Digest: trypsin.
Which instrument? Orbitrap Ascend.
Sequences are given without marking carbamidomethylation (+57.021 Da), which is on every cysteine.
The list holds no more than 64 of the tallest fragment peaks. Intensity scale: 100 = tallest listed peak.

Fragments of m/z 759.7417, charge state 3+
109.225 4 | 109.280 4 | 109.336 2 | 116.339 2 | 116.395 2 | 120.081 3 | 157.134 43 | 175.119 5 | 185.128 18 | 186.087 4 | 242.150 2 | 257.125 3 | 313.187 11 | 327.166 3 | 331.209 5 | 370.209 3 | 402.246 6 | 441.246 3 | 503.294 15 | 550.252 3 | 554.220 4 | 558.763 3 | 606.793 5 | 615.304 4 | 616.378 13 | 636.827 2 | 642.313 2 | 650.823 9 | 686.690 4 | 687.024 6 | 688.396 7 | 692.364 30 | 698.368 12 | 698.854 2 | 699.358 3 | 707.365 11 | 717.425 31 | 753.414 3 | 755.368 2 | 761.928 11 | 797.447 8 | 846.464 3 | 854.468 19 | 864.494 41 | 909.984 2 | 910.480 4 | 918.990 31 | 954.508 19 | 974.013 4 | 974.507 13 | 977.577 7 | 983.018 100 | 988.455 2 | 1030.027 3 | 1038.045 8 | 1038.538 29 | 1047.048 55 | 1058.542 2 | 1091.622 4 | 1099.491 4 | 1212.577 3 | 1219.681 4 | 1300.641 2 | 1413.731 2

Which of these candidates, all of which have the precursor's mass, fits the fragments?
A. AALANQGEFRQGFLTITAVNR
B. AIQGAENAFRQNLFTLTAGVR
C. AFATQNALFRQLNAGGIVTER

Answer: B
Matched b and y ions per candidate: 10 for A, 29 for B and 1 for C.

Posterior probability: 0.99
Peak labels: 175.12 (y1); 331.21 (y3); 402.25 (y4); 503.29 (y5); 616.38 (y6); 717.43 (y7); 864.49 (y8); 977.58 (y9); 1091.62 (y10); 1219.68 (y11); 688.40 (y12++); 761.93 (y13++); 797.45 (y14++); 854.47 (y15++); 918.99 (y16++); 954.51 (y17++); 983.02 (y18++); 1047.05 (y19++); 698.37 (y19+++); 185.13 (b2); 313.19 (b3); 370.21 (b4); 441.25 (b5); 755.37 (b8); 1058.54 (b10); 1300.64 (b12); 650.82 (b12++); 1413.73 (b13); 707.37 (b13++); 974.01 (b18++); 753.41 (y13-NH3++); 909.98 (y16-H2O++); 910.48 (y16-NH3++); 974.51 (y18-NH3++); 1038.05 (y19-H2O++); 1038.54 (y19-NH3++); 642.31 (b12-NH3++); 698.85 (b13-NH3++); 157.13 (a2); 186.09 (internal QG); 242.15 (internal IQ); 257.13 (internal QGA); 120.08 (immonium F); 699.36 (b13-NH3++ 13C)